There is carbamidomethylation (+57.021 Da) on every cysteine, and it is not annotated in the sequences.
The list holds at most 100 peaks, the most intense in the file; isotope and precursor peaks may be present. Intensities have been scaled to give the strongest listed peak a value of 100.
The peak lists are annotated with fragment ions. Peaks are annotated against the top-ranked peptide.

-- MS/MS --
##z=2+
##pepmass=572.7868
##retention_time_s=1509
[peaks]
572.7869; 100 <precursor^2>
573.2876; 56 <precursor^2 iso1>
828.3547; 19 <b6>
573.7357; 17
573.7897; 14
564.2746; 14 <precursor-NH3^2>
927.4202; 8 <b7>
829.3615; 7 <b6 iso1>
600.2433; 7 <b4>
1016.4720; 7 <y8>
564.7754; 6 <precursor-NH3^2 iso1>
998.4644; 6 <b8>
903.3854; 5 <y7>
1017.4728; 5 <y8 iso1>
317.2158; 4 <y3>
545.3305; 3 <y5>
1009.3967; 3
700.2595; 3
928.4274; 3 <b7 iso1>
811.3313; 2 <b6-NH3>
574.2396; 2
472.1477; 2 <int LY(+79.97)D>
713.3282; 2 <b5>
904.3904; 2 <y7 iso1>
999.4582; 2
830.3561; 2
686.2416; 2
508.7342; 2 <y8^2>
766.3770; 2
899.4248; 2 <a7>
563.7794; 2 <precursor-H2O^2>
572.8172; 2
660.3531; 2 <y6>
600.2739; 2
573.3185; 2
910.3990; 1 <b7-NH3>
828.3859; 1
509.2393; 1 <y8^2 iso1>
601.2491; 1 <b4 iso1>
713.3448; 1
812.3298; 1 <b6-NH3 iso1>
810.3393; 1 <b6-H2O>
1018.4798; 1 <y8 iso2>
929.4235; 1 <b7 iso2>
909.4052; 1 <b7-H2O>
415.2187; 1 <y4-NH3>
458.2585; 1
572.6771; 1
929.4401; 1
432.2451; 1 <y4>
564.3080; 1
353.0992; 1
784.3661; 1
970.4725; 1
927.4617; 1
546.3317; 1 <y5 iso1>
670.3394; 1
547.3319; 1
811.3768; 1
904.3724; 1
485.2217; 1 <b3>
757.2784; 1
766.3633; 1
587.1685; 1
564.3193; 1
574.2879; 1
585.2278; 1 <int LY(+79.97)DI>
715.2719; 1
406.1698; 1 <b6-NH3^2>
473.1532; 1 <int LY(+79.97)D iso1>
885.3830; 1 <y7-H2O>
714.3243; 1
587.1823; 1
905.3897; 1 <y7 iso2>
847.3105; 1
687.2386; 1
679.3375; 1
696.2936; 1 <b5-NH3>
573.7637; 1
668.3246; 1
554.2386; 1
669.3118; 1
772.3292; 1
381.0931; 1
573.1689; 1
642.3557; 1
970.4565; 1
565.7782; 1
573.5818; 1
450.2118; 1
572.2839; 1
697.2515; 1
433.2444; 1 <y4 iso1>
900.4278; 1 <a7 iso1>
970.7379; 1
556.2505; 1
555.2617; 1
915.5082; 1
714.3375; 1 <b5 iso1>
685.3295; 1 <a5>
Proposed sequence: KLY(+79.97)DIDVAK
Chance of being right: 99%
Next best: nothing close
PTMs: phosphorylation on Y3
Molecular formula: C49H82N11O18P
Share of listed intensity explained: 78%
Bonds covered: 8 of 8
Source protein: Large ribosomal subunit protein uL23 (RPL23A, P62750)
Position in protein: 115-123
Residues the ladder does not order: none

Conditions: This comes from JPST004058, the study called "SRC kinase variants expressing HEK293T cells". The sample was sourced from Homo sapiens. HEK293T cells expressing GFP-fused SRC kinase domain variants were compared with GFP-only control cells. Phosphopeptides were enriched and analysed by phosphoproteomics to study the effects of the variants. Sample details: strain: HEK293T; material: cell lysate; extract: TiO2 phosphopeptide enrichment. Protease: trypsin.